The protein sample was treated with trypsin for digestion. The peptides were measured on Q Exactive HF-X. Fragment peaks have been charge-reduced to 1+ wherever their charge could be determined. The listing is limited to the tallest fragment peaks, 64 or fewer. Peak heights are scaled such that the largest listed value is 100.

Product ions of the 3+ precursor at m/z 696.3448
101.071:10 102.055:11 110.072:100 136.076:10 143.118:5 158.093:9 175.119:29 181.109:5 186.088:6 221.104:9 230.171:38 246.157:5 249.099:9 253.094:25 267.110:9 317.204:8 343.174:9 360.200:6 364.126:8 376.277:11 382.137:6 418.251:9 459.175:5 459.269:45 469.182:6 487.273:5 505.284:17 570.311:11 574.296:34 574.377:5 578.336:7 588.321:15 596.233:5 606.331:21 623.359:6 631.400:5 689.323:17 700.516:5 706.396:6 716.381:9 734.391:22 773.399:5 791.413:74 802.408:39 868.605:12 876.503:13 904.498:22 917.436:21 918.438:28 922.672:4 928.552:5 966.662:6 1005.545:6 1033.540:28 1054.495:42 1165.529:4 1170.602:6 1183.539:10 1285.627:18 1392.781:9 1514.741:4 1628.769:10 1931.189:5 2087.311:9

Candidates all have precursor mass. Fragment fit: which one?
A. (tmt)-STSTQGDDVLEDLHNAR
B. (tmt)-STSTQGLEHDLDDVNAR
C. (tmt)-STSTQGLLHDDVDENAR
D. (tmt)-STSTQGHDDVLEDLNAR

B = (tmt)-STSTQGLEHDLDDVNAR. Matched fragment ions of the b and y series: 9 for A, 21 for B, 11 for C and 10 for D.

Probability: 99%
Peak annotations:
101.07	imm. Q
102.06	imm. E
110.07	imm. H
158.09	y1-NH3
175.12	y1
186.09	internal-QG
230.17	cleaved tag
246.16	y2
249.10	internal-EH-H2O
253.09	internal-HD
267.11	internal-EH
317.20	b1
343.17	y3-NH3
360.20	y3
364.13	internal-EHD-H2O
382.14	internal-EHD
418.25	b2
459.18	internal-DLDD
459.27	y4
487.27	b3-H2O
505.28	b3
574.30	y5
578.34	a4
588.32	b4-H2O
606.33	b4
689.32	y6
706.40	a5
716.38	b5-H2O
734.39	b5
773.40	b6-H2O
791.41	b6
802.41	y7
876.50	a7
904.50	b7
917.44	y8
1005.55	a8
1033.54	b8
1054.50	y9
1165.53	y10-H2O
1170.60	b9
1183.54	y10
1285.63	b10
1628.77	b13